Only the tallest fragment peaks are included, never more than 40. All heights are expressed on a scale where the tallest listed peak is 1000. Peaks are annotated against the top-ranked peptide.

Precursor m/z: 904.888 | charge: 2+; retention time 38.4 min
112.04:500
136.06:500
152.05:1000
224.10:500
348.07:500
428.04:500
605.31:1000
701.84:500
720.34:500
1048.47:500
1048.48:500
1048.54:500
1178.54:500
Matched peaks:
y(6)	605.31
y(7)	720.34
y(11)	1048.47
Hits:
1. [Gln->pyro-Glu]-QKS[Phospho]PGAEAAADDSASGQR (tentative)

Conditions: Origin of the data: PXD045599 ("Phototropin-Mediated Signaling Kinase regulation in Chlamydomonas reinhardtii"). Sample origin: Chlamydomonas reinhardtii. Digestion enzyme: trypsin. Instrument = TripleTOF 5600.